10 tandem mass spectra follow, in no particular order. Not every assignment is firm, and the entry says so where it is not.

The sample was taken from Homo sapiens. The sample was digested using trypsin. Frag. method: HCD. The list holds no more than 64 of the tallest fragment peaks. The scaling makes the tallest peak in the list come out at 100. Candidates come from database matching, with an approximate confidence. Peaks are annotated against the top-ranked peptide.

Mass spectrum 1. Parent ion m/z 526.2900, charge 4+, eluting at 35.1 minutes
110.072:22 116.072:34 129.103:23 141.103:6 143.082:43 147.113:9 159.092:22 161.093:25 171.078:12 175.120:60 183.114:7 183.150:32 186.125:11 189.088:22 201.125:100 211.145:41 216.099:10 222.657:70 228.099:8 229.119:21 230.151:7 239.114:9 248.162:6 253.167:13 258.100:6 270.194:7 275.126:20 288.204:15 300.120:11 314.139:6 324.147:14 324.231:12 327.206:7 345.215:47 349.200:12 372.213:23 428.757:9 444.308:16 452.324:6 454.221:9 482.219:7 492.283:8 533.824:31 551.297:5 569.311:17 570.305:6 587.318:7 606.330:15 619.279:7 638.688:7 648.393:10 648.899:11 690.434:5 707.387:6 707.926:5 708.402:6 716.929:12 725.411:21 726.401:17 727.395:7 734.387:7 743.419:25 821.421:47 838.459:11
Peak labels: 175.120 = y1 +R, 444.308 = y3 +LR, 222.657 = y3++, 743.419 = y6 +PSD, 372.213 = y6++, 428.757 = y7++ +L, 533.824 = y9++ +PL, 648.393 = y11++ +TK, 716.929 = y12++ +H, 638.688 = y16+++, 189.088 = b2 +ST, 725.411 = y6-H2O, 707.926 = y12-H2O++, 171.078 = b2-H2O, 228.099 = b3-H2O, 161.093 = a2, 183.150 = int. PL-CO, 201.125 = int. DL-CO, 211.145 = int. PL, 229.119 = int. DL, 230.151 = int. TK, 239.114 = int. HT, 270.194 = int. LR, 275.126 = int. HH, 300.120 = int. PSD, 324.147 = int. WH, 324.231 = int. PLL, 327.206 = int. TKP, 452.324 = int. KPLL, 482.219 = int. GTWH, 569.311 = int. PSDLR, 110.072 = imm H, 159.092 = imm W, 648.899 = y11++ isotope
Proposed sequence: STGTWHHTKPLLPSDLRR
Conf.: strong

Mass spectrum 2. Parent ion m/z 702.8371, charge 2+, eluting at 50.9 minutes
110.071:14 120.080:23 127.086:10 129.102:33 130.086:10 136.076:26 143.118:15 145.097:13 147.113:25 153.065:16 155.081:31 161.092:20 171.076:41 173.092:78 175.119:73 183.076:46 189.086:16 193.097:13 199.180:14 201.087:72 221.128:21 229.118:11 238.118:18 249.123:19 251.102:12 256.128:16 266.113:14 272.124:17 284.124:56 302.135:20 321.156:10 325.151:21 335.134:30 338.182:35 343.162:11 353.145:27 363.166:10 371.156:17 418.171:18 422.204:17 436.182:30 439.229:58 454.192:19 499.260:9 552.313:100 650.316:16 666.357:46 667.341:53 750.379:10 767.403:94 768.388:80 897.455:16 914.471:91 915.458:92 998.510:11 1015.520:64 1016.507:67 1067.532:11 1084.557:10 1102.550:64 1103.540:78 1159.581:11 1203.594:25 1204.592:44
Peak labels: 175.119 = y1 +R, 338.182 = y2 +Y, 439.229 = y3 +T, 552.313 = y4 +I, 667.341 = y5 +N[+0.9840], 768.388 = y6 +T, 915.458 = y7 +F, 1016.507 = y8 +T, 1103.540 = y9 +S, 1204.592 = y10 +T, 201.087 = b2 +EA, 302.135 = b3 +T, 321.156 = y2-NH3, 422.204 = y3-NH3, 650.316 = y5-NH3, 750.379 = y6-H2O, 183.076 = b2-H2O, 284.124 = b3-H2O, 371.156 = b4-H2O, 173.092 = a2, 161.092 = int. TS-CO, 171.076 = int. TS-H2O, 189.086 = int. TS, 221.128 = int. TF-CO, 229.118 = int. N[+0.9840]I, 249.123 = int. TF, 120.080 = imm F, 136.076 = imm Y
Proposed sequence: EATSTFTN[+0.9840]ITYR
Conf.: strong

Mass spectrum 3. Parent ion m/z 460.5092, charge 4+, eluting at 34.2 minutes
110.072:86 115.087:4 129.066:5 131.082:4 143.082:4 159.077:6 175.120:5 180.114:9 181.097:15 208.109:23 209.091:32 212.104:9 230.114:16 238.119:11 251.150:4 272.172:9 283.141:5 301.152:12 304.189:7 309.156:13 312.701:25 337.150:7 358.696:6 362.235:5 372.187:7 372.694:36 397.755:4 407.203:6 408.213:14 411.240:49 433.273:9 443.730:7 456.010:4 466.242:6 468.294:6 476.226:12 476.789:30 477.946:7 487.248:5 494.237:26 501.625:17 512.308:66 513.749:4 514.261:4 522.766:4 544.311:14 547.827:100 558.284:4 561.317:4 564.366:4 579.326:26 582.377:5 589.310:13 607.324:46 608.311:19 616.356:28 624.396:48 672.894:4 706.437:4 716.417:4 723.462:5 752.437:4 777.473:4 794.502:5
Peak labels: 175.120 = y1 +R, 272.172 = y2 +P, 624.396 = y5 +PVR, 312.701 = y5++, 723.462 = y6 +V, 362.235 = y6++, 794.502 = y7 +A, 397.755 = y7++, 433.273 = y8++ +A, 476.789 = y9++ +S, 512.308 = y10++ +A, 547.827 = y11++ +A, 616.356 = y12++ +H, 411.240 = y12+++, 672.894 = y13++ +L, 716.417 = y14++ +S, 477.946 = y14+++, 501.625 = y15+++ +A, 544.311 = y17+++ +GA, 209.091 = b2 +[-17.0265]-QP, 337.150 = b4 +GA, 608.311 = b7 +ASL, 304.189 = y5-NH3++, 706.437 = y6-NH3, 777.473 = y7-NH3, 181.097 = a2, 238.119 = a3, 309.156 = a4, 115.087 = int. AA-CO, 129.066 = int. GA, 131.082 = int. AS-CO, 143.082 = int. AA, 159.077 = int. AS, 212.104 = int. AAS-H2O, 230.114 = int. AAS, 251.150 = int. LH, 301.152 = int. AASA, 110.072 = imm H
Proposed sequence: [-17.0265]-QPGAASLHAASAAVPVRPR
Conf.: strong

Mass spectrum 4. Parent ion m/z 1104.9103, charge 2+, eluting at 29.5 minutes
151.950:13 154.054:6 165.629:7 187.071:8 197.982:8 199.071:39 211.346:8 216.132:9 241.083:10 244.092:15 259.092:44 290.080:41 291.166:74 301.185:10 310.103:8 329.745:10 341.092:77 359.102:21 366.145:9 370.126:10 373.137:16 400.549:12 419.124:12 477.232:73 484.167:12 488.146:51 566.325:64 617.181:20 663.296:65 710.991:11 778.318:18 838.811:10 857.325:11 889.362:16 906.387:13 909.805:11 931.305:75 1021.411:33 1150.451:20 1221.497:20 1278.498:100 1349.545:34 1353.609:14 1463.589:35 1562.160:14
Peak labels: 291.166 = y3 +GSK, 477.232 = y5 +GE, 663.296 = y7 +GE, 778.318 = y8 +D, 906.387 = y9 +Q, 1021.411 = y10 +D, 1150.451 = y11 +E, 1221.497 = y12 +A, 1278.498 = y13 +G, 1349.545 = y14 +A, 1463.589 = y15 +N, 199.071 = b2 +[-17.0265]-QS, 359.102 = b3 +C[+57.0215], 488.146 = b4 +E, 617.181 = b5 +E, 931.305 = b8 +ENA, 216.132 = y2-H2O, 889.362 = y9-NH3, 341.092 = b3-H2O, 187.071 = int. GE, 241.083 = int. EE-H2O, 244.092 = int. EN, 259.092 = int. EE, 290.080 = int. C[+57.0215]E, 373.137 = int. EEN, 419.124 = int. C[+57.0215]EE
Proposed sequence: [-17.0265]-QSC[+57.0215]EEENAGAEDQDGEGEGSK
Conf.: very strong

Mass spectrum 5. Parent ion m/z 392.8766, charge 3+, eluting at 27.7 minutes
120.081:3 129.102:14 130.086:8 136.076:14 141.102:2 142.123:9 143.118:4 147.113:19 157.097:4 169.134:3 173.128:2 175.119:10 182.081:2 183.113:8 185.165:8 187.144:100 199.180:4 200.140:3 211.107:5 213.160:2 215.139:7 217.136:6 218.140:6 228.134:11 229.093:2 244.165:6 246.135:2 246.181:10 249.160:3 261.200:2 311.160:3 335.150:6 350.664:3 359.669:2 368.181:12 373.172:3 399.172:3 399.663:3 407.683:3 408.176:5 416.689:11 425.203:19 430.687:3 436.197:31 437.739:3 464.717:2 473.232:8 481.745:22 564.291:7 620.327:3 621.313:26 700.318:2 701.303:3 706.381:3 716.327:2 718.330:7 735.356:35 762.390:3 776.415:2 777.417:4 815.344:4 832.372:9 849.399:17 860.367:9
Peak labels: 175.119 = y1 +R, 335.150 = y2 +C[+57.0215], 436.197 = y3 +T, 564.291 = y4 +K, 621.313 = y5 +G, 311.160 = y5++, 735.356 = y6 +N, 368.181 = y6++, 849.399 = y7 +N, 425.203 = y7++, 481.745 = y8++ +L, 215.139 = b2 +TI, 718.330 = y6-NH3, 359.669 = y6-NH3++, 832.372 = y7-NH3, 416.689 = y7-NH3++, 473.232 = y8-NH3++, 187.144 = a2, 200.140 = int. LN-CO, 228.134 = int. LN, 229.093 = int. NN
Proposed sequence: TILNNGKTC[+57.0215]R
Conf.: very strong

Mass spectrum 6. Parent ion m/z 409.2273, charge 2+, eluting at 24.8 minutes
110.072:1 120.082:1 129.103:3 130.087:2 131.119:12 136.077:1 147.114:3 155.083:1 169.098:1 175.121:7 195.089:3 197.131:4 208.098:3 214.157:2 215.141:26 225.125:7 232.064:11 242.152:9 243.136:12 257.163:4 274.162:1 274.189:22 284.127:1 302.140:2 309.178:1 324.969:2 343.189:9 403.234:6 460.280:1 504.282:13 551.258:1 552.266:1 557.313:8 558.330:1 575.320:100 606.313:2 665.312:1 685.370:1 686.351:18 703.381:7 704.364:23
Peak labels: 175.121 = y1 +R, 274.189 = y2 +V, 403.234 = y3 +E, 504.282 = y4 +T, 575.320 = y5 +A, 704.364 = y6 +Q[+0.9840], 243.136 = b2 +LQ[+0.9840], 257.163 = y2-NH3, 557.313 = y5-H2O, 686.351 = y6-H2O, 225.125 = b2-H2O, 215.141 = a2, 284.127 = int. Q[+0.9840]AT-H2O, 302.140 = int. Q[+0.9840]AT
Proposed sequence: LQ[+0.9840]ATEVR
Conf.: strong
Other candidates: LQATEVR as its M+1 isotope [very weak]
A deamidated peptide is hard to tell from a heavier isotope of the unmodified one.

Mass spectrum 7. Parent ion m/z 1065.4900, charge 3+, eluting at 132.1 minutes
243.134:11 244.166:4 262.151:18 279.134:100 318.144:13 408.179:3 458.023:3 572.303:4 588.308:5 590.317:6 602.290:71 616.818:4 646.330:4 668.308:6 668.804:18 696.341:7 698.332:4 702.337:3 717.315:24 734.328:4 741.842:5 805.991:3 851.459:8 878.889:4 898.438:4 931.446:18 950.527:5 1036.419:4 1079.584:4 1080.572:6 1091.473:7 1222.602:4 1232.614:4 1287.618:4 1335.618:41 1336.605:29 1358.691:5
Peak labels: 262.151 = y2 +SR, 602.290 = y5 +PNE, 717.315 = y6 +D, 931.446 = y8 +TI, 1091.473 = y9 +C[+57.0215], 1335.618 = y11 +PF, 668.308 = y11++, 741.842 = y12++ +F, 696.341 = b6, 318.144 = b3-H2O, 668.804 = y11++ isotope
Proposed sequence: STFFNVLTNSQASAENFPFC[+57.0215]TIDPNESR as its M+1 isotope
Conf.: moderate

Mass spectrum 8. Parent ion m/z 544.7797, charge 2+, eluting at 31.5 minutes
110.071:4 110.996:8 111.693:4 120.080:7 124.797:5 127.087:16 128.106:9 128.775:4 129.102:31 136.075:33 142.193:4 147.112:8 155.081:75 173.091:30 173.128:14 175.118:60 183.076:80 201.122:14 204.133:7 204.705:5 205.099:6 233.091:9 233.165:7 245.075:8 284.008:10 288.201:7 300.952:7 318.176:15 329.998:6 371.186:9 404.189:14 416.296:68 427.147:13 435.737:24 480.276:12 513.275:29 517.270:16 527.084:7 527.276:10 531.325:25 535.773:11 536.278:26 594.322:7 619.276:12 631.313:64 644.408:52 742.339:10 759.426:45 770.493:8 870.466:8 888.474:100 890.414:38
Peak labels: 175.118 = y1 +R, 288.201 = y2 +L, 416.296 = y3 +K, 531.325 = y4 +D, 644.408 = y5 +L, 759.426 = y6 +D, 888.474 = y7 +E, 870.466 = y7-H2O, 435.737 = y7-H2O++, 183.076 = b2-H2O, 427.147 = b4-H2O, 173.091 = a2, 535.773 = precursor-H2O++, 245.075 = int. ED
Proposed sequence: [+42.0106]-SAEDLDKLR
Conf.: very strong

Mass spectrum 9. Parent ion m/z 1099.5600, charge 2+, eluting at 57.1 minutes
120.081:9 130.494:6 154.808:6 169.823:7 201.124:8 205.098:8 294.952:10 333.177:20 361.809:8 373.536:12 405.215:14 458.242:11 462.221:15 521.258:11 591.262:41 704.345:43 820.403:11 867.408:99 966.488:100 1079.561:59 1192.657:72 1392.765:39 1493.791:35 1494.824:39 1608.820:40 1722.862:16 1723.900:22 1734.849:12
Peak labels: 333.177 = y3 +GEK, 462.221 = y4 +E, 591.262 = y5 +E, 704.345 = y6 +I, 867.408 = y7 +Y, 966.488 = y8 +V, 1079.561 = y9 +I, 1192.657 = y10 +L, 1392.765 = y12 +SI, 1493.791 = y13 +T, 1608.820 = y14 +D, 1722.862 = y15 +N, 205.098 = b2 +FG, 405.215 = b4 +IS, 458.242 = b5-H2O, 201.124 = int. IS, 120.081 = imm F
Proposed sequence: FGISANDTSILIVYIEEGEK
Conf.: very strong

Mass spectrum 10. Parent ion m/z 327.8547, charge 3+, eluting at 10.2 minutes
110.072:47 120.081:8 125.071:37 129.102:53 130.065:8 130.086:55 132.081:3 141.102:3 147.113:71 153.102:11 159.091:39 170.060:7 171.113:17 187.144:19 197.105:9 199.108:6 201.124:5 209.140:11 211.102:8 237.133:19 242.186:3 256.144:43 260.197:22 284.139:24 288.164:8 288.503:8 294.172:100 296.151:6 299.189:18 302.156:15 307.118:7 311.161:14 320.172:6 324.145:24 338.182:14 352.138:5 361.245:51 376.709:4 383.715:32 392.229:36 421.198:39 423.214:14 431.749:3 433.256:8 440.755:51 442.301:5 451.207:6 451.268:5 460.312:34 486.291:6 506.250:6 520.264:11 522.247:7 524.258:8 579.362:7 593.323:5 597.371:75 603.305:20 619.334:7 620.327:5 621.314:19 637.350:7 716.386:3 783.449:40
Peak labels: 147.113 = y1 +K, 260.197 = y2 +I, 361.245 = y3 +T, 460.312 = y4 +V, 597.371 = y5 +H, 299.189 = y5++, 783.449 = y6 +W, 392.229 = y6++, 440.755 = y7++ +P, 294.172 = y7+++, 199.108 = b2 +TP, 522.247 = b4 +WH, 621.314 = b5 +V, 311.161 = b5++, 129.102 = y1-H2O, 130.086 = y1-NH3, 242.186 = y2-H2O, 442.301 = y4-H2O, 579.362 = y5-H2O, 383.715 = y6-NH3++, 431.749 = y7-H2O++, 603.305 = b5-H2O, 302.156 = b5-H2O++, 171.113 = a2, 593.323 = a5, 201.124 = int. VT, 209.140 = int. HV-CO, 237.133 = int. HV, 256.144 = int. PW-CO, 284.139 = int. PW, 296.151 = int. WH-CO, 320.172 = int. HVT-H2O, 324.145 = int. WH, 338.182 = int. HVT, 421.198 = int. PWH, 423.214 = int. WHV, 451.268 = int. HVTI, 520.264 = int. PWHV, 524.258 = int. WHVT, 110.072 = imm H, 159.091 = imm W
Proposed sequence: TPWHVTIK
Conf.: very strong